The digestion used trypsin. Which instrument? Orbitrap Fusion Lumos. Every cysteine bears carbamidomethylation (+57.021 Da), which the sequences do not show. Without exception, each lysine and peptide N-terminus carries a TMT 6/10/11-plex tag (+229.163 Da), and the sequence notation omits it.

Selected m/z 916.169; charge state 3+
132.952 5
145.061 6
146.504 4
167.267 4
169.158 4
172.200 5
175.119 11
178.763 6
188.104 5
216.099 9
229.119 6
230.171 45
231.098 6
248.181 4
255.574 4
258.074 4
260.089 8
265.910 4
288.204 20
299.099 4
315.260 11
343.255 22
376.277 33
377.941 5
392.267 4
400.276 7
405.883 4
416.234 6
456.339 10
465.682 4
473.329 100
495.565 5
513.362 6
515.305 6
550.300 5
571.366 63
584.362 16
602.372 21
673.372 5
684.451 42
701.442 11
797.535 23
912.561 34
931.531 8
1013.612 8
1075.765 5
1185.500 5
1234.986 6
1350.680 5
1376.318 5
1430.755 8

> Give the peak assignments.
376.28 y1+ +K
473.33 y2+ +P
602.37 y3+ +E
701.44 y4+ +V
931.53 y6+ +TE
343.26 b1+ +I
456.34 b2+ +I
571.37 b3+ +D
684.45 b4+ +I
797.54 b5+ +I
912.56 b6+ +D
1013.61 b7+ +T
1430.76 b12+
584.36 y3-H2O+
315.26 a1+
145.06 internal GS
188.10 internal NT-CO
216.10 internal NT
229.12 internal ID
231.10 internal TE
260.09 internal SGD
230.17 whole tag

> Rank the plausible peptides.
IIDIIDTTGSGDVNTATEVEPK
Certainty: confident, 99%
Runners-up: none